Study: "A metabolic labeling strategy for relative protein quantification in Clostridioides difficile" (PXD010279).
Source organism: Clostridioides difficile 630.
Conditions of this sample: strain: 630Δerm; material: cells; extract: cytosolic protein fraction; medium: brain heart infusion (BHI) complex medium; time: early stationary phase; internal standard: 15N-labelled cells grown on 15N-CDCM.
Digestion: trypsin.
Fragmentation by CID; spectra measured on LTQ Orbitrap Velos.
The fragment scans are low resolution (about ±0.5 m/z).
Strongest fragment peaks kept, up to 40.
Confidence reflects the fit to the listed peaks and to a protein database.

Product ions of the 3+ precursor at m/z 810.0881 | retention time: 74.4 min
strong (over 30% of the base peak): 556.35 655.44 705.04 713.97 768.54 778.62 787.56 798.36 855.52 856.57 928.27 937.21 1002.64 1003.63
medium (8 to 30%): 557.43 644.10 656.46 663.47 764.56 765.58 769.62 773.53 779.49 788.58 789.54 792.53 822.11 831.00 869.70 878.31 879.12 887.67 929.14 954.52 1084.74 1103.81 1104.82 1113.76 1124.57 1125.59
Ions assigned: 556.35 -> y6; 655.44 -> y7; 768.54 -> y8; 855.52 -> y9; 1002.64 -> y10; 1124.57 -> b10; 663.47 -> b12(2+); 713.97 -> b13(2+); 787.56 -> b14(2+); 831.00 -> b15(2+); 887.67 -> b16(2+); 937.21 -> b17(2+); 822.11 -> b15-H2O(2+); 954.52 -> b8 or y19-H2O(2+); 557.43 -> y6 13C; 656.46 -> y7 13C; 769.62 -> y8 13C; 856.57 -> y9 13C; 1003.63 -> y10 13C; 1125.59 -> b10 13C
Matches:
1. LPYEHAQDGISNTFSIVPAALGK | high
Mods: none; Formula: C110H170N28O34; Monoisotopic mass: 2427.2434 Da; Bond coverage: 7 of 22; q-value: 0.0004; Organism: Clostridioides difficile; Precursor neutral mass: 2427.242 Da